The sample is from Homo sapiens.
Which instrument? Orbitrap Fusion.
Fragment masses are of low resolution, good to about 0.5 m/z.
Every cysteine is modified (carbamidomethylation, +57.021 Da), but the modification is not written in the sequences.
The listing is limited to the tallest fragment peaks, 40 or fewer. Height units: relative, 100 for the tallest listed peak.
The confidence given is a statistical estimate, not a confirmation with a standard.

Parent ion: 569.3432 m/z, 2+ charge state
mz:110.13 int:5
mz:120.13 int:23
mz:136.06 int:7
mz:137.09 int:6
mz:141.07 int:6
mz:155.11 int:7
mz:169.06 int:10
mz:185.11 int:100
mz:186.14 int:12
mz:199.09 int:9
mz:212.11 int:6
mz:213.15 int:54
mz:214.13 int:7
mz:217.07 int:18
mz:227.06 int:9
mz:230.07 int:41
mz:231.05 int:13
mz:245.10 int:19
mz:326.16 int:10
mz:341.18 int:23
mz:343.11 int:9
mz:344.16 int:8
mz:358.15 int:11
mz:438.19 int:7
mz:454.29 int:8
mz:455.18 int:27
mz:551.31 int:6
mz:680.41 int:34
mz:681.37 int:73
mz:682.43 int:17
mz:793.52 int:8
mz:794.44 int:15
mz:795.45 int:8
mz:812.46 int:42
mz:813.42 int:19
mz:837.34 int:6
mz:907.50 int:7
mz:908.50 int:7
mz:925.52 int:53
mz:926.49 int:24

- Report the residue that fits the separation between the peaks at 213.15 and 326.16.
  The residue mass of leucine or isoleucine (L/I) is 113.08, which matches the gap of 113.01.

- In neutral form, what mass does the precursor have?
  Multiplying (m/z − 1.00728) by 2 gives a neutral mass of 1136.672 Da.

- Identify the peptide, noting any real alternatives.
  VIIMILNGEK(+8)
Estimated confidence: 99%

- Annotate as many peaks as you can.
  185.11: a2
681.37: y6
213.15: b2
925.52: y8
812.46: y7
455.18: y4
926.49: y8+i
341.18: y3
813.42: y7+i
682.43: y6+i
794.44: y7-H2O
326.16: b3
454.29: y8-H2O^2
438.19: y4-NH3
907.50: y8-H2O
155.11: y1
551.31: y5-NH3
837.34: b8-NH3

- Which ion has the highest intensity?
  That peak, m/z 185.11, is a2: the first 2 residues (VI), charge 1+, minus CO.